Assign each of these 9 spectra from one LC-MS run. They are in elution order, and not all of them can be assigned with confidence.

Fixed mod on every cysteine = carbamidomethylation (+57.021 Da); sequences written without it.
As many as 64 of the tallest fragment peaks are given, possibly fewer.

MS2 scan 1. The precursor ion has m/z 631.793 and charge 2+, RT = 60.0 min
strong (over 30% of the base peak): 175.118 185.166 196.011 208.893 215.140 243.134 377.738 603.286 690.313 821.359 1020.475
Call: IEAQMSGGGQER
Match probability: 0.90
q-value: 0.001
Explained peaks: y1 = 175.12; a2 = 215.14; b2 = 243.13; y6 = 603.29; y7 = 690.31; y8 = 821.36

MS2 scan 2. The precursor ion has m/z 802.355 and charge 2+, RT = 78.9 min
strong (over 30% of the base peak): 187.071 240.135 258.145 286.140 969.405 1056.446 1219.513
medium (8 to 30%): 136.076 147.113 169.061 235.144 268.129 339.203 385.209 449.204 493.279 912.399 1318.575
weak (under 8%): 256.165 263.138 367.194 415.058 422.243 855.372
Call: EGVVYSGGSCDAFQK
Match probability: 0.99
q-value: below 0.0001
Explained peaks: Y immonium = 136.08; y1 = 147.11; b2-H2O = 169.06; b2 = 187.07; VY-CO internal = 235.14; GVV internal = 256.17; a3 = 258.15; VY internal = 263.14; b3-H2O = 268.13; b3 = 286.14; b4-H2O = 367.19; b4 = 385.21; y3 = 422.24; y4 = 493.28; y7 = 855.37; y8 = 912.40; y9 = 969.41; y10 = 1056.45; y11 = 1219.51; y12 = 1318.58

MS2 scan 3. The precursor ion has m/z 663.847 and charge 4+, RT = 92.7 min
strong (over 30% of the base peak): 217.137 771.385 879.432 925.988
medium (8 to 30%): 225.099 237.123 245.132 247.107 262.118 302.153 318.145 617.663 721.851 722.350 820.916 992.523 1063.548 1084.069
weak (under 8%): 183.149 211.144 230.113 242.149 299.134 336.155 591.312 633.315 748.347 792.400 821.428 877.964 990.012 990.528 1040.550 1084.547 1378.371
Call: MIGALSTQPLVVCTSGHRPVNSATR
Match probability: 0.90
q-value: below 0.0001
Explained peaks: PL-CO internal = 183.15; PL internal = 211.14; a2 = 217.14; TQ internal = 230.11; IGA internal = 242.15; b2 = 245.13; b3 = 302.15; y11²⁺ = 591.31; y17³⁺ = 617.66; y12-NH3²⁺ = 633.32; y13²⁺ = 721.85; y13²⁺ M+1 = 722.35; y14²⁺ = 771.39; y15²⁺ = 820.92; y17²⁺ = 925.99; y18²⁺ = 990.01; y19²⁺ = 1040.55; y20²⁺ = 1084.07

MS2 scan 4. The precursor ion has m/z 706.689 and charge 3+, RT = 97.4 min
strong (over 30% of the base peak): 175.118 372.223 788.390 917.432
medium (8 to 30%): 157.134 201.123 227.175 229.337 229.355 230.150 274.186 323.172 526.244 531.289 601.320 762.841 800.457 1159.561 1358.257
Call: (ac)-STKEEITKEIEEQGAEVR
Match probability: 0.90
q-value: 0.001
Explained peaks: y1 = 175.12; TK internal = 230.15; y2 = 274.19; y5 = 531.29; b10²⁺ = 601.32; y7 = 788.39; y8 = 917.43; y10 = 1159.56

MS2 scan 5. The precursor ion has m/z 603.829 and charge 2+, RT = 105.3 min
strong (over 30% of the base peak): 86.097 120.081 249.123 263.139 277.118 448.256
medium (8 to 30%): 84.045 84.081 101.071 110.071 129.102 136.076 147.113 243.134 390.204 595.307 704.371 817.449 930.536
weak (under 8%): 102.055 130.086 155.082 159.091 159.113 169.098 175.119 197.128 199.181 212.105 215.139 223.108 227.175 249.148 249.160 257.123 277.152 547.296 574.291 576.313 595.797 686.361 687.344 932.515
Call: FELLQQPGFK
Match probability: 0.99
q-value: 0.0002
Explained peaks: E-H2O immonium = 84.05; K-NH3 immonium = 84.08; L/I immonium = 86.10; Q immonium = 101.07; E immonium = 102.06; F immonium = 120.08; y1-H2O = 129.10; y1-NH3 = 130.09; y1 = 147.11; PG internal = 155.08; LL-CO internal = 199.18; EL-CO internal = 215.14; LL internal = 227.18; EL internal = 243.13; a2 = 249.12; QQ internal = 257.12; b2 = 277.12; y2-NH3 = 277.15; b3 = 390.20; y4 = 448.26; y5 = 576.31; precursor-NH3²⁺ = 595.31; y6-NH3 = 687.34; y6 = 704.37; y7 = 817.45; y8 = 930.54

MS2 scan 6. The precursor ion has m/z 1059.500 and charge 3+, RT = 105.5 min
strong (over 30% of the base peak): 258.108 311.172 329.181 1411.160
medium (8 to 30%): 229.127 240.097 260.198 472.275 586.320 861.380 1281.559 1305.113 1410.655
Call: EAGVPDGCVNIIHGQHSAVNFICDNPDIK
Match probability: 0.60
Explained peaks: b3-H2O = 240.10; b3 = 258.11; y2 = 260.20; y4 = 472.28; y5 = 586.32; y7 = 861.38; y25²⁺ = 1410.66

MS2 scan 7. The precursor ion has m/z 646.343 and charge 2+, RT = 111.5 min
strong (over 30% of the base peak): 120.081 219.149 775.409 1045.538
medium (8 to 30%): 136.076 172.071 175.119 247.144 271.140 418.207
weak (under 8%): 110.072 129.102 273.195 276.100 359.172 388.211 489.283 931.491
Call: FVNGVPNFLER
Match probability: 0.99
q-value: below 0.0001
Explained peaks: F immonium = 120.08; NG internal = 172.07; y1 = 175.12; a2 = 219.15; b2 = 247.14; VNG internal = 271.14; PNF internal = 359.17; y6²⁺ = 388.21; b4 = 418.21; y6 = 775.41; y8 = 931.49; y9 = 1045.54

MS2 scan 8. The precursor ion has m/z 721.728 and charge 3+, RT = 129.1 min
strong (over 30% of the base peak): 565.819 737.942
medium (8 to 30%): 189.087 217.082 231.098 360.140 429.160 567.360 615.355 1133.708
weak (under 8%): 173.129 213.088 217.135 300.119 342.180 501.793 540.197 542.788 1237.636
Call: SETEELPPFPTVHILQVVK
Match probability: 0.60
Explained peaks: y3²⁺ = 173.13; a2 = 189.09; ET-H2O internal = 213.09; b2 = 217.08; ET internal = 231.10; b3-H2O = 300.12; PPF internal = 342.18; ETE internal = 360.14; b4-H2O = 429.16; y10²⁺ = 567.36; y13²⁺ = 737.94; y10 = 1133.71

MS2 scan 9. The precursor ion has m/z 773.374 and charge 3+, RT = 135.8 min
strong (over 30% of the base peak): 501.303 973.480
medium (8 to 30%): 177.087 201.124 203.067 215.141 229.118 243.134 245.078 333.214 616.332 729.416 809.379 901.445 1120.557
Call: TDKYEATLEFFDEIDPASVK
Match probability: 0.90
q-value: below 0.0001
Explained peaks: ID-CO internal = 201.12; TL internal = 215.14; ID internal = 229.12; LE internal = 243.13; DE internal = 245.08; y3 = 333.21; y5 = 501.30; y6 = 616.33; y7 = 729.42; y9 = 973.48; y10 = 1120.56

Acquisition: The specimen is from Caenorhabditis elegans. Experimental condition: material: whole animals, neuronal proteins labelled by TurboID; genotype: pan-neuronal pkc-1(A160E) gain of function; pan-neuronal TurboID; time: young adult; extract: streptavidin-enriched proteins, total peptides. Peptides were produced with trypsin as the protease. Acquisition: HCD on Q Exactive HF.